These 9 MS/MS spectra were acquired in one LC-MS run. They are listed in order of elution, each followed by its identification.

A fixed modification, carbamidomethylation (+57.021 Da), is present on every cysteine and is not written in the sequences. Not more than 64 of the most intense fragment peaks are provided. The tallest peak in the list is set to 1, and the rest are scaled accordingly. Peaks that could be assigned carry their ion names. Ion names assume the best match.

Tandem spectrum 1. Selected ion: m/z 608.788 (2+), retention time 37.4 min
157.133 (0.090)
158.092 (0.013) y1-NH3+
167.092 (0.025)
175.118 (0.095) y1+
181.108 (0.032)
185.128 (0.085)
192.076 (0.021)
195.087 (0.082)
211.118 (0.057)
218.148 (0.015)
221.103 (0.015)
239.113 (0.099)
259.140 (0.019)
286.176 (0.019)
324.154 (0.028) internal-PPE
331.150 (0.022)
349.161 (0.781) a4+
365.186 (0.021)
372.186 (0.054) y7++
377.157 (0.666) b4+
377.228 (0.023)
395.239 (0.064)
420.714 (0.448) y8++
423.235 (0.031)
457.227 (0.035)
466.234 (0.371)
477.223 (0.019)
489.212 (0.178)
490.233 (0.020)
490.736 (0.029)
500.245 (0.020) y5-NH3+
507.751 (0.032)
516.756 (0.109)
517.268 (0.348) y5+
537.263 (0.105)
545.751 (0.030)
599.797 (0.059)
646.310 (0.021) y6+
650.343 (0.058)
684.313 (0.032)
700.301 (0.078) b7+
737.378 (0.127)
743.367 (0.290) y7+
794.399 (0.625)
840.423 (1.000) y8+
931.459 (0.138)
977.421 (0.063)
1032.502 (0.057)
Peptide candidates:
- (-17.03)-QGAHPPEPASSR (90%)
Intensity explained: 58%
Measured neutral mass: 1215.561 Da
Stretches of unproven order: Q1-H4, P8-S11
Probable co-eluting peptide: ALTHGSISSSTR (2+, m/z 608.82): 185.128 is b2+, 286.176 is b3+, 423.235 is b4+, 537.263 is y5+, 650.343 is y6+, 737.378 is y7+, 794.399 is y8+, 931.459 is y9+, 1032.502 is y10+

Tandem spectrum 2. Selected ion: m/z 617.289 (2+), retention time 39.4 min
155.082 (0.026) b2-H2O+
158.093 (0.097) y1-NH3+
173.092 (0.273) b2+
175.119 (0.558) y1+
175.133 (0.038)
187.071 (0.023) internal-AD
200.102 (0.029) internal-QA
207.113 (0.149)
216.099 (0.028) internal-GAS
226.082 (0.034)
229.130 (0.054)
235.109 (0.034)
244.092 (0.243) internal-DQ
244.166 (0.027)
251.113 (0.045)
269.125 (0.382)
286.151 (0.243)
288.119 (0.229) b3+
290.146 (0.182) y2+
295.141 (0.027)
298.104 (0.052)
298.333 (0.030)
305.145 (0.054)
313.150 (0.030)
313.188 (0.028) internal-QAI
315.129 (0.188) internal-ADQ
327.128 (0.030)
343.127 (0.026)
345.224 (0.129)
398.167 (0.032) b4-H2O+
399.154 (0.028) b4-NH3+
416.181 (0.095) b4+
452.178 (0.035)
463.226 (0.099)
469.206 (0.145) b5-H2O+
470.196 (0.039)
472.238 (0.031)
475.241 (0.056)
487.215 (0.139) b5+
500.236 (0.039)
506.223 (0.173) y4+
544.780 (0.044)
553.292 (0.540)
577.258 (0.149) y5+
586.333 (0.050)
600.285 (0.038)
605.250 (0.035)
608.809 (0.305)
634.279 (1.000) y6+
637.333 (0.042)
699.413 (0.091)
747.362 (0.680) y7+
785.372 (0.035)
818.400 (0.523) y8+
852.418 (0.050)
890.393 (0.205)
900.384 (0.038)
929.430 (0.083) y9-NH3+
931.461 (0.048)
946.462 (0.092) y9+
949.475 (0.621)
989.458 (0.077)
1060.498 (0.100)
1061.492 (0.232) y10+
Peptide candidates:
- TADQAIGASEDR (99%)
Intensity explained: 57%
Measured neutral mass: 1232.563 Da
Stretches of unproven order: T1-A2, S9-E10
Probable co-eluting peptide: ERPSQYEVAR (2+, m/z 617.81): 286.151 is b2+, 345.224 is y3+, 637.333 is y5+, 852.418 is y7+, 949.475 is y8+

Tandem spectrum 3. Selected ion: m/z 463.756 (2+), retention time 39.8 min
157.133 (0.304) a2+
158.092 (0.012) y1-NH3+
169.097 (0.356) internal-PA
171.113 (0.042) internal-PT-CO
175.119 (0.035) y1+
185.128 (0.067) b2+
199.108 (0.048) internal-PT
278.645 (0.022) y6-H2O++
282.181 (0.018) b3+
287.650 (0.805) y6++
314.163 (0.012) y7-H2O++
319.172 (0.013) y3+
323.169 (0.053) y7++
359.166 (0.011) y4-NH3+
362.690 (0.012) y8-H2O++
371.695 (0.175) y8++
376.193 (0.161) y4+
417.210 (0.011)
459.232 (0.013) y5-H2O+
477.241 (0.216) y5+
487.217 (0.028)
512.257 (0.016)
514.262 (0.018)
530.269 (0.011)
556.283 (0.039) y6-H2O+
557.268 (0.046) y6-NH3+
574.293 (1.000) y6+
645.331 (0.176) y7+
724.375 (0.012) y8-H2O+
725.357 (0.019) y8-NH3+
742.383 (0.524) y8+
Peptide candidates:
- AIPAPTGGSR (99%)
Intensity explained: 98%
Measured neutral mass: 925.497 Da
Stretches of unproven order: A1-I2, G8-S9

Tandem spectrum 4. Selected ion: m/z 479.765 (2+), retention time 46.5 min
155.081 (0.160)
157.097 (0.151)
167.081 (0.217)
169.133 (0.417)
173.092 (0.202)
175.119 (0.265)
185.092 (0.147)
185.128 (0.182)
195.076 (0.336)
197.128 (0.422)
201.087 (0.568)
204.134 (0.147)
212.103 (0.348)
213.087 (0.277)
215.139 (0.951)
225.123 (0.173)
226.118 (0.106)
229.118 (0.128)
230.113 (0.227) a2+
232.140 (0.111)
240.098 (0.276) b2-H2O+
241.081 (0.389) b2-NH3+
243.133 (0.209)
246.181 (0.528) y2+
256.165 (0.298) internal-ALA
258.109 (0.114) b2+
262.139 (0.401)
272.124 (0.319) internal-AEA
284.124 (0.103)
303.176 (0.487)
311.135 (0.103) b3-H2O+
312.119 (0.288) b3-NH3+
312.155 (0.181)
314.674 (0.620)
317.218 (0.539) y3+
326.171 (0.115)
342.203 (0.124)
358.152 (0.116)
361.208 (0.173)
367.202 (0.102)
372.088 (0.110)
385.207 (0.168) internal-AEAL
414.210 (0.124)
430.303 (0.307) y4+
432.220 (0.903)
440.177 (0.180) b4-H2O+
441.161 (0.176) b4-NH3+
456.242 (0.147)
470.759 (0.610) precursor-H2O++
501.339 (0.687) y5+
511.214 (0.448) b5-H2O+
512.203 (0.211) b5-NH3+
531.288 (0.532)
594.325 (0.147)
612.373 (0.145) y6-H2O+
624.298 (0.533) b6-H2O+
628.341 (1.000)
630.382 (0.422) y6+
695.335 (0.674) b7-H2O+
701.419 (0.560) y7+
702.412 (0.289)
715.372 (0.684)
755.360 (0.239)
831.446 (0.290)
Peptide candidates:
- QEAEALAVK (99%)
Intensity explained: 40%
Measured neutral mass: 957.515 Da
Stretches of unproven order: Q1-E2, V8-K9
Probable co-eluting peptide: ELSPVEAGR (2+, m/z 479.25): 175.119 is y1+, 232.140 is y2+, 243.133 is b2+, 303.176 is y3+, 432.220 is y4+, 531.288 is y5+, 628.341 is y6+, 715.372 is y7+

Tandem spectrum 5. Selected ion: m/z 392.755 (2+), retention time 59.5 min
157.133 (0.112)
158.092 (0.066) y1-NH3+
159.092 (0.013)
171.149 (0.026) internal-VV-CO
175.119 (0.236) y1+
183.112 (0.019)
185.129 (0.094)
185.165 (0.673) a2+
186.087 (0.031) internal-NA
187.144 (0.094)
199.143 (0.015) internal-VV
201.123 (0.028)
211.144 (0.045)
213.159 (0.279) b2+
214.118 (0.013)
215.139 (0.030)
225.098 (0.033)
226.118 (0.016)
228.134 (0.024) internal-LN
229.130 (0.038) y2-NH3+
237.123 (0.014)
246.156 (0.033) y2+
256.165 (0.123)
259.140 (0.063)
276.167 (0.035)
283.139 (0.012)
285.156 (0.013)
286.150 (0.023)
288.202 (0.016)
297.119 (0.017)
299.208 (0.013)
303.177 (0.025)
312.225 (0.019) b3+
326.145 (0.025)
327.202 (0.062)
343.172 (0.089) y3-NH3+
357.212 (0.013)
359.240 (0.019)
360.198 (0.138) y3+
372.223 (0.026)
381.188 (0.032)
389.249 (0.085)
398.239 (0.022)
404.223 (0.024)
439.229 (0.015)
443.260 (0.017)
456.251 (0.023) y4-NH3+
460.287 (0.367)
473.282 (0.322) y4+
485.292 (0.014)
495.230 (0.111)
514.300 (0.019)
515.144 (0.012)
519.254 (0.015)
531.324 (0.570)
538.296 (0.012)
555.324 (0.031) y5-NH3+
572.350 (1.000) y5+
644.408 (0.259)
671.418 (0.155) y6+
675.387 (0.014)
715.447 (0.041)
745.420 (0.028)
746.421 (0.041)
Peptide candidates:
- LVVLNAR (99%)
Intensity explained: 54%
Measured neutral mass: 783.495 Da
Stretches of unproven order: none
Probable co-eluting peptide: AALAALTR (2+, m/z 393.74): 256.165 is b3+, 276.167 is y2+, 327.202 is b4+, 389.249 is y3+, 398.239 is b5+, 460.287 is y4+, 531.324 is y5+, 644.408 is y6+, 715.447 is y7+

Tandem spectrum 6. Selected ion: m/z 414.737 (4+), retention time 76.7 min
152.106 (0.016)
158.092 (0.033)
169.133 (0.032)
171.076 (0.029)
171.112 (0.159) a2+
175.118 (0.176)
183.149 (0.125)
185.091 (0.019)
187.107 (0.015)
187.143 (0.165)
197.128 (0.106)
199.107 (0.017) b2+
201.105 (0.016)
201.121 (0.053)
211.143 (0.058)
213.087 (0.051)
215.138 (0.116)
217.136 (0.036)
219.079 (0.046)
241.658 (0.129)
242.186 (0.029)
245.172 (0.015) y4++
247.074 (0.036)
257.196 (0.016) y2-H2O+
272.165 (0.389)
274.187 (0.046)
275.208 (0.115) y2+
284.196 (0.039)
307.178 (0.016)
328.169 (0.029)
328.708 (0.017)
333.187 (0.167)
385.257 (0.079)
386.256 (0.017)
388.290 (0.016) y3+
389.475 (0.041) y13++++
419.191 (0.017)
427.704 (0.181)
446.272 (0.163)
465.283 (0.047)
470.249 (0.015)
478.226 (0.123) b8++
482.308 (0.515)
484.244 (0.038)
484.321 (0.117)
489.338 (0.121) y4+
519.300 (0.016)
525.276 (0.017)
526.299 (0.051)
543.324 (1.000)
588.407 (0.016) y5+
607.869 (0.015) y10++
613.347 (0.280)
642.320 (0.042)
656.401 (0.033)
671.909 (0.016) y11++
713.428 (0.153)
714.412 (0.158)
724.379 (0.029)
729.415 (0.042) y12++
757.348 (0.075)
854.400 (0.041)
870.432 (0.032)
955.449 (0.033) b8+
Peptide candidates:
- TPDQLREDLVTLKK (90%)
Intensity explained: 13%
Measured neutral mass: 1654.919 Da
Stretches of unproven order: L5-D8
Probable co-eluting peptide: LGLPLSAR (2+, m/z 413.76): 175.118 is y1+, 284.196 is b3+, 333.187 is y3+, 446.272 is y4+, 543.324 is y5+, 713.428 is y7+

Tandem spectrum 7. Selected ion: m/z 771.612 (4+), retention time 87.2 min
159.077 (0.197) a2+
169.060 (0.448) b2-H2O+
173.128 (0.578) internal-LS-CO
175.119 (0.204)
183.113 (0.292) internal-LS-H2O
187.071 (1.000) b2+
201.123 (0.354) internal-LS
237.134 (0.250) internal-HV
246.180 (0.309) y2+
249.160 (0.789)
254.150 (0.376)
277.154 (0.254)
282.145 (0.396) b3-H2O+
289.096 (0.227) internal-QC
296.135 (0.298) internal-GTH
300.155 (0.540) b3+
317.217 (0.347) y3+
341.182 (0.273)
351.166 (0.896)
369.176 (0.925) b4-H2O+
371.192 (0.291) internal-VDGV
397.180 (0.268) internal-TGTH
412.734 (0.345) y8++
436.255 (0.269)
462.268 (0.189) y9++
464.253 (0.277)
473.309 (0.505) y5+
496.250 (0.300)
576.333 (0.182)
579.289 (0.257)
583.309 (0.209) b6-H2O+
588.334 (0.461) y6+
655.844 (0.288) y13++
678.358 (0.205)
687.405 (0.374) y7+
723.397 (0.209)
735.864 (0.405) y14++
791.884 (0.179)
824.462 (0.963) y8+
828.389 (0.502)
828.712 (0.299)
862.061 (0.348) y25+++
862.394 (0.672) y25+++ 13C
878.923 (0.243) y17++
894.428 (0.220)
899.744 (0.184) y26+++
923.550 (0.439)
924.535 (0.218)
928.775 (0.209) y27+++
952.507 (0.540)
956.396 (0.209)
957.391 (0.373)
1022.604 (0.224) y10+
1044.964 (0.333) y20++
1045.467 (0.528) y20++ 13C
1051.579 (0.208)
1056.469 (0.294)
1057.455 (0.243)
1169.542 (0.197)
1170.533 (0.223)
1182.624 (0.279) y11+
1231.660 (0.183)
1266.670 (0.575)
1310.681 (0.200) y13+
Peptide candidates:
- EGLSLTGTHVGCDTGQCGACVVHVDGVAVK (99%)
Intensity explained: 59%
Measured neutral mass: 3082.419 Da
Stretches of unproven order: E1-G2, T6-V10, G11-D13, T14-Q16, G18-A19, G26-V27, V29-K30
Probable co-eluting peptide: LYGGTVTQFSQTIK (2+, m/z 771.91): 277.154 is b2+, 576.333 is y5+, 723.397 is y6+, 952.507 is y8+, 1051.579 is y9+, 1266.670 is y12+

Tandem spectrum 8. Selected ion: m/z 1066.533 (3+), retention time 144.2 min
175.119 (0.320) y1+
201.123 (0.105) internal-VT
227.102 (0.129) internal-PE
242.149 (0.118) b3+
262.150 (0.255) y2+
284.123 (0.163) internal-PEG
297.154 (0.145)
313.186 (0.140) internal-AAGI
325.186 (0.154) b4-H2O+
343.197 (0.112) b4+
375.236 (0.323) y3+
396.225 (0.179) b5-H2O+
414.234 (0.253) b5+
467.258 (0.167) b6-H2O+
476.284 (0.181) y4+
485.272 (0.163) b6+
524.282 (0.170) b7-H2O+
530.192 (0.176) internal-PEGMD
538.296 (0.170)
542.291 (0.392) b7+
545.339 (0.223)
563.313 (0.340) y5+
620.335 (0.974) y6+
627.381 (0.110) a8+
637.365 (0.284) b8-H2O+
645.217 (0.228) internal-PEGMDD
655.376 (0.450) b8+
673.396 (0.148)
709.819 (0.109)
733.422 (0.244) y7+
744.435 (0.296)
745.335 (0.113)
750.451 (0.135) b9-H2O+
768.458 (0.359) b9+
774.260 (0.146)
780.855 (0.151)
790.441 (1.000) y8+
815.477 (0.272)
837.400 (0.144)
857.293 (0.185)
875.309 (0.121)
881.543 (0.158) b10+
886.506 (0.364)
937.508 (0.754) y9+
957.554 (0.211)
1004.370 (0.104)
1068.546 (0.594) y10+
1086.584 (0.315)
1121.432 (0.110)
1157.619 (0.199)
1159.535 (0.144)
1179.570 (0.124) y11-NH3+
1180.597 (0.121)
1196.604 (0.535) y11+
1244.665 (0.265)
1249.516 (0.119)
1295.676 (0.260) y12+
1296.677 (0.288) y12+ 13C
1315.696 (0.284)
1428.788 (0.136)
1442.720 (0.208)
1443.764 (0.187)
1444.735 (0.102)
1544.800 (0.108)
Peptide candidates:
- AAVTAAGIILPEGMDDETFVQMFGLGSTLSR (99%)
Intensity explained: 67%
Measured neutral mass: 3196.577 Da
Stretches of unproven order: A1-V3, P11-F19

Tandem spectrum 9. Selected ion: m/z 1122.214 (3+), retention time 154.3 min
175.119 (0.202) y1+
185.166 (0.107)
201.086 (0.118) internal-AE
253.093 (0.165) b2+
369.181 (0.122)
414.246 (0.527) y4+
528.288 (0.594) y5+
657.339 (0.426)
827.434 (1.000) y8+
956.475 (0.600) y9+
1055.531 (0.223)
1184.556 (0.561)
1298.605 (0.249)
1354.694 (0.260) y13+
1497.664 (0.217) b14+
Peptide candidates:
- DHLDTTASVDEIAEALTDLGLEVEGIENPAAR (90%)
Intensity explained: 69%
Measured neutral mass: 3363.620 Da
Stretches of unproven order: D1-H2, L3-E14, A15-L19, G20-V23, G25-E27, P29-A31

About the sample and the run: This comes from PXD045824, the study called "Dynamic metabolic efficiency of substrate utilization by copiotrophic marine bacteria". The study's record names Alteromonas macleodii and Ruegeria pomeroyi DSS-3. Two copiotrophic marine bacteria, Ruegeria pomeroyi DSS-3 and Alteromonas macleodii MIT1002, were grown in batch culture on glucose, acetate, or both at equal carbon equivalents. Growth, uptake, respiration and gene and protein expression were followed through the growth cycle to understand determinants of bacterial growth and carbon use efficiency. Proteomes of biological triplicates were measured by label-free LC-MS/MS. Cleavage enzyme: trypsin. MS used: Orbitrap Fusion.